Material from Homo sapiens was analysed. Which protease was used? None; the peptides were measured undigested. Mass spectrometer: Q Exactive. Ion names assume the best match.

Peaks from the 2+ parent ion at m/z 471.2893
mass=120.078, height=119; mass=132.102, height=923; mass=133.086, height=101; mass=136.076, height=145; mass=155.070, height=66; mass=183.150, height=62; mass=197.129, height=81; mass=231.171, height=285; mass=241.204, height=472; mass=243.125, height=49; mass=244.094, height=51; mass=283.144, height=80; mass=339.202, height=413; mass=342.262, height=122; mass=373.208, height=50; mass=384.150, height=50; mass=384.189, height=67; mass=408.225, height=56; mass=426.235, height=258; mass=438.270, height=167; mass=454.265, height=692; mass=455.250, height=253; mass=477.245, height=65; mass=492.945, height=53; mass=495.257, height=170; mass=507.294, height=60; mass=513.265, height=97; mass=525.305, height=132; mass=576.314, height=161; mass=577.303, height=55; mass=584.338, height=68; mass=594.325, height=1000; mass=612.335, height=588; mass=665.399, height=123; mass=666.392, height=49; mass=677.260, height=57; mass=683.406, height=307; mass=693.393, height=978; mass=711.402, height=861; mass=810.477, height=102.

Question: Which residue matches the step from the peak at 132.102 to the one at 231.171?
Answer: Here the gap is 99.069, a match for valine (V) with its residue mass of 99.068.

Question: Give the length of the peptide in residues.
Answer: 9 residues long.

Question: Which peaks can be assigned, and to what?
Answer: 132.102 is y1, 231.171 is y2, 197.129 is b2, 438.270 is b4, 525.305 is b5, 612.335 is b6, 711.402 is b7, 810.477 is b8, 507.294 is b5-18, 594.325 is b6-18, 693.393 is b7-18, 584.338 is a6, 683.406 is a7, 339.202 is internal PIQ, 373.208 is internal SSVV, 426.235 is internal PIQS, 513.265 is internal PIQSS

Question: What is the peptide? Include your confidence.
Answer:
1. VPIQSSVVL (confidence 95%)

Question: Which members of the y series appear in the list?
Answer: y1 and y2.

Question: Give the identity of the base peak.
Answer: The peak at m/z 594.325 is the ion b6-18, which here means the first 6 residues (VPIQSS), charge 1+ after loss of water.

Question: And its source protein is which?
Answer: 3-phosphoinositide-dependent protein kinase 1 (PDPK1, O15530), residues 12 to 20.

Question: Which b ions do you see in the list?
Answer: b2, b4, b5, b6, b7 and b8.